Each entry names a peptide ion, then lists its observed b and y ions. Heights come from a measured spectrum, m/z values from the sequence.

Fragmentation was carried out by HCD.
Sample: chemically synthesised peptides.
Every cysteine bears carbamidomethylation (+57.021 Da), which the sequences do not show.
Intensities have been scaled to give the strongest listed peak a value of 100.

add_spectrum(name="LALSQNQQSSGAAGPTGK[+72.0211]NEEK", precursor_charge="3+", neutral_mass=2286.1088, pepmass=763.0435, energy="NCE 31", peakList=[(147.113, 22.3, "y1"), (185.128, 55.5, "b2"), (276.155, 14.5, "y2"), (298.213, 18.2, "b3"), (385.245, 6.6, "b4"), (388.693, 0.9, "y6 2+"), (405.198, 5.0, "y3"), (439.217, 2.9, "y7 2+"), (487.743, 86.2, "y8 2+"), (513.303, 9.6, "b5"), (516.254, 29.7, "y9 2+"), (519.241, 23.3, "y4"), (551.772, 4.3, "y10 2+"), (587.291, 2.7, "y11 2+"), (615.802, 0.5, "y12 2+"), (627.346, 6.1, "b6"), (702.834, 0.6, "y14 2+"), (719.357, 13.8, "y5"), (755.405, 11.2, "b7"), (776.378, 37.7, "y6"), (877.426, 38.2, "y7"), (883.463, 13.9, "b8"), (970.495, 7.0, "b9"), (974.479, 100.0, "y8"), (1006.488, 0.3, "b20 2+"), (1031.500, 95.8, "y9"), (1057.527, 1.0, "b10"), (1102.537, 39.3, "y10"), (1114.549, 13.2, "b11"), (1173.575, 3.4, "y11"), (1185.586, 5.5, "b12"), (1230.596, 12.0, "y12"), (1256.623, 3.6, "b13"), (1313.644, 3.4, "b14"), (1317.628, 4.0, "y13"), (1404.660, 7.3, "y14")])

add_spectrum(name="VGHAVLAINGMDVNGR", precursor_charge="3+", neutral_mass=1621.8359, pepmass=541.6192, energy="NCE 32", peakList=[(157.097, 3.9, "b2"), (175.119, 100.0, "y1"), (232.140, 3.1, "y2"), (280.643, 1.8, "y5 2+"), (294.156, 7.4, "b3"), (324.695, 1.6, "b7 2+"), (346.183, 20.0, "y3"), (365.193, 9.0, "b4"), (445.252, 17.9, "y4"), (464.262, 9.8, "b5"), (488.237, 1.5, "y9 2+"), (560.279, 27.5, "y5"), (577.346, 8.0, "b6"), (580.298, 0.3, "y11 2+"), (648.383, 25.7, "b7"), (691.319, 7.7, "y6"), (696.359, 2.6, "b14 2+"), (748.341, 9.6, "y7"), (761.467, 5.1, "b8"), (762.391, 0.9, "y15 2+"), (1258.657, 0.3, "y12")])

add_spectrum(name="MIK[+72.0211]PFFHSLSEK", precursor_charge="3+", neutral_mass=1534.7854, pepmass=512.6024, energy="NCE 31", peakList=[(147.113, 56.5, "y1"), (245.132, 79.6, "b2"), (350.685, 4.5, "y6 2+"), (363.187, 15.1, "y3"), (424.219, 4.9, "y7 2+"), (445.248, 43.4, "b3"), (476.271, 15.9, "y4"), (497.753, 10.0, "y8 2+"), (542.301, 5.0, "b4"), (546.280, 100.0, "y9 2+"), (563.304, 37.5, "y5"), (630.826, 1.9, "b10 2+"), (646.338, 84.4, "y10 2+"), (689.369, 3.4, "b5"), (700.362, 28.7, "y6"), (836.438, 0.6, "b6"), (847.431, 25.7, "y7"), (994.499, 17.6, "y8"), (1091.552, 49.3, "y9"), (1173.613, 0.6, "b9")])

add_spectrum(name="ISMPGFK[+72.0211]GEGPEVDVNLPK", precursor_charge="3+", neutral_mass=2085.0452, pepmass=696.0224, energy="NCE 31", peakList=[(147.113, 21.0, "y1"), (201.123, 40.5, "b2"), (244.166, 100.0, "y2"), (332.164, 3.7, "b3"), (357.250, 9.1, "y3"), (429.217, 8.1, "b4"), (471.293, 14.7, "y4"), (486.238, 4.8, "b5"), (505.779, 30.1, "y9 2+"), (510.247, 1.2, "b9 2+"), (534.290, 18.6, "y10 2+"), (570.361, 9.5, "y5"), (627.322, 6.6, "y12 2+"), (633.307, 8.8, "b6"), (651.805, 0.3, "b12 2+"), (685.388, 45.3, "y6"), (727.380, 13.5, "y13 2+"), (784.456, 31.6, "y7"), (800.914, 4.3, "y14 2+"), (829.425, 0.7, "y15 2+"), (833.423, 7.9, "b7"), (877.952, 29.1, "y16 2+"), (890.444, 2.3, "b8"), (913.499, 17.3, "y8"), (943.472, 6.1, "y17 2+"), (1010.552, 17.2, "y9"), (1067.573, 23.9, "y10"), (1076.508, 3.8, "b10"), (1196.616, 6.7, "y11"), (1253.637, 11.8, "y12"), (1302.604, 3.2, "b12"), (1401.672, 0.8, "b13"), (1453.753, 1.3, "y13")])

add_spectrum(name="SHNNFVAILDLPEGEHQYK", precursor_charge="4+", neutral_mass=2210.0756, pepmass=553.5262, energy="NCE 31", peakList=[(147.113, 19.4, "y1"), (225.098, 17.0, "b2"), (288.150, 3.7, "y4 2+"), (300.630, 12.4, "b5 2+"), (310.176, 9.0, "y2"), (339.141, 3.6, "b3"), (350.164, 13.8, "b6 2+"), (381.182, 2.2, "y6 2+"), (385.683, 15.0, "b7 2+"), (438.235, 9.4, "y3"), (442.225, 5.6, "b8 2+"), (445.704, 2.4, "y7 2+"), (453.184, 53.9, "b4"), (494.230, 100.0, "y8 2+"), (550.772, 50.0, "y9 2+"), (575.294, 22.1, "y4"), (600.253, 98.4, "b5"), (608.286, 17.7, "y10 2+"), (664.828, 28.2, "y11 2+"), (699.321, 35.3, "b6"), (704.336, 4.5, "y5"), (721.370, 11.3, "y12 2+"), (756.888, 13.9, "y13 2+"), (761.358, 19.4, "y6"), (770.358, 56.3, "b7"), (806.422, 2.6, "y14 2+"), (883.442, 22.6, "b8"), (890.400, 12.5, "y7"), (951.461, 4.3, "b17 2+"), (987.453, 79.3, "y8"), (1100.537, 5.6, "y9"), (1111.553, 1.4, "b10"), (1215.564, 12.5, "y10"), (1328.648, 9.0, "y11")])

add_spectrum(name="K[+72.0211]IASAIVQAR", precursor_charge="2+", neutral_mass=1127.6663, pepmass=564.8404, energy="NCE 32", peakList=[(175.119, 29.4, "y1"), (272.160, 11.8, "b5 2+"), (314.207, 18.5, "b2"), (385.245, 19.1, "b3"), (408.240, 3.1, "y8 2+"), (472.277, 2.9, "b4"), (543.314, 11.8, "b5"), (586.367, 16.8, "y5"), (656.398, 3.6, "b6"), (657.404, 14.5, "y6"), (744.436, 34.0, "y7"), (755.466, 1.2, "b7"), (815.473, 100.0, "y8"), (883.525, 1.4, "b8"), (928.557, 12.7, "y9")])

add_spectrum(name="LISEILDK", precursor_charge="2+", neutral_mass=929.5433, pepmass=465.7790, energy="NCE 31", peakList=[(147.113, 26.0, "y1"), (227.175, 6.9, "b2"), (262.140, 13.1, "y2"), (314.207, 18.0, "b3"), (375.224, 14.4, "y3"), (409.237, 2.6, "y7 2+"), (443.250, 19.8, "b4"), (488.308, 3.9, "y4"), (556.334, 2.7, "b5"), (617.350, 100.0, "y5"), (669.418, 0.6, "b6"), (704.383, 40.7, "y6"), (817.467, 10.3, "y7")])

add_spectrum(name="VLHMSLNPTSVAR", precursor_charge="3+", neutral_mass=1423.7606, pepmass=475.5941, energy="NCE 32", peakList=[(175.119, 53.4, "y1"), (213.160, 2.2, "b2"), (216.632, 0.6, "y4 2+"), (246.156, 26.1, "y2"), (267.156, 0.5, "y5 2+"), (284.649, 3.5, "b5 2+"), (315.682, 64.5, "y6 2+"), (341.191, 1.4, "b6 2+"), (345.224, 14.2, "y3"), (350.219, 36.1, "b3"), (398.213, 8.3, "b7 2+"), (432.257, 100.0, "y4"), (481.259, 10.9, "b4"), (533.304, 52.3, "y5"), (538.282, 0.2, "y10 2+"), (568.291, 21.4, "b5"), (590.313, 1.7, "b11 2+"), (630.357, 73.0, "y6"), (681.375, 17.5, "b6"), (795.418, 27.8, "b7"), (993.519, 0.4, "b9")])